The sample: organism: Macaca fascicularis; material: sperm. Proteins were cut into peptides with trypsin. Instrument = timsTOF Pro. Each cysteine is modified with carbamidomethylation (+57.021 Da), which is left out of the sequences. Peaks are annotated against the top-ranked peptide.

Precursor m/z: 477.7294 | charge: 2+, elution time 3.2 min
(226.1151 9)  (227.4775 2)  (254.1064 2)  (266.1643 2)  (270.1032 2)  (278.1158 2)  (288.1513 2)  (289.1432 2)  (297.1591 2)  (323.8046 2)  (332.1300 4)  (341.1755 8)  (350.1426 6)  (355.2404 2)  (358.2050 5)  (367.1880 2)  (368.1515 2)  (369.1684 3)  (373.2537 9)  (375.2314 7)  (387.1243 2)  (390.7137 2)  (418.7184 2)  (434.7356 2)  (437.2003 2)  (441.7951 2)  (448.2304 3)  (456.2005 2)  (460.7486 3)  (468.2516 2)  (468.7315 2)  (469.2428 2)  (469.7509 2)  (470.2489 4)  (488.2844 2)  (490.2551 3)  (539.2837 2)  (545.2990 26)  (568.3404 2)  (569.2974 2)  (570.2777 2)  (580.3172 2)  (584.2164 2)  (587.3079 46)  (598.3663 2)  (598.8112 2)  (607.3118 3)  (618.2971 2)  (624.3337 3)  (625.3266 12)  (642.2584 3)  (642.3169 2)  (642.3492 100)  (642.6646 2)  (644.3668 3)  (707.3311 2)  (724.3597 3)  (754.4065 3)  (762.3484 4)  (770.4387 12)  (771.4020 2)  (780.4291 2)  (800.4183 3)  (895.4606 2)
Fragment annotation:
* 350.1426 = b3-H2O
* 358.2050 = y3-NH3
* 368.1515 = b3
* 375.2314 = y3
* 490.2551 = y4
* 569.2974 = y5-H2O
* 570.2777 = y5-NH3
* 587.3079 = y5
* 707.3311 = y6-NH3
* 724.3597 = y6
Candidate sequences:
#1 ETHPDSLR (prob. 99%)
Modified residues: none | Chemical formula: C39H63N13O15 | Explained intensity: 22% | Cleavages seen: 4 of 7 | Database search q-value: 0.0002 | Stretches of unproven order: E1-T2, S6-R8
Likely interfering peptide: ANKPGDVVR, 2+, precursor 478.26. Ions: y3 373.2537, b5 468.2516, y5 545.2990, y6 642.3492, y7 770.4387